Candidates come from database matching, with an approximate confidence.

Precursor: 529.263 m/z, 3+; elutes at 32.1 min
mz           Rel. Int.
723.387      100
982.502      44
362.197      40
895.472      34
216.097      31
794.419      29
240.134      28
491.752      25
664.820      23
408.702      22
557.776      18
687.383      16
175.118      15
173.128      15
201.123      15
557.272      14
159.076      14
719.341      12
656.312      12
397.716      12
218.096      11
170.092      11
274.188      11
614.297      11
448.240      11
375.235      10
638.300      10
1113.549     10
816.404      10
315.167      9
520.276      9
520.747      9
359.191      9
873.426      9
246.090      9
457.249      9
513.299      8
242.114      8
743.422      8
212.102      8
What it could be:
#1 GTVTNMSTAPNHTVR	almost certain, 99%
Modified residues: none; Theoretical neutral mass: 1584.7678 Da; Explained intensity: 80%; Backbone bonds with an ion: 11 of 14; Residues whose order the peaks leave open: G1-T2, P10-H12
Fragment matches: b2 at 159.076 | internal-TV-CO at 173.128 | y1 at 175.118 | internal-TV at 201.123 | internal-PN at 212.102 | internal-TN at 216.097 | internal-NM-CO at 218.096 | b3-H2O at 240.134 | internal-NM at 246.090 | y2 at 274.188 | internal-VTN at 315.167 | b4 at 359.191 | y6++ at 362.197 | y3 at 375.235 | y7++ at 397.716 | y8++ at 448.240 | y9++ at 491.752 | y10++ at 557.272 | y10++ iso1 at 557.776 | y11++ at 614.297 | y12-NH3++ at 656.312 | y12++ at 664.820 | y6 at 723.387 | y7 at 794.419 | y8 at 895.472 | y9 at 982.502 | y10 at 1113.549

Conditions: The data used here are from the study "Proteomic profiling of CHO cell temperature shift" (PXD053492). The analysed material came from Cricetulus griseus. Conditions of this sample: strain: CHO-K1 (monoclonal antibody producing); material: cells; medium: SFM-II; treatment: temperature shift to 31 °C. Protease used: trypsin. Fragmentation: HCD; instrument: Orbitrap Eclipse.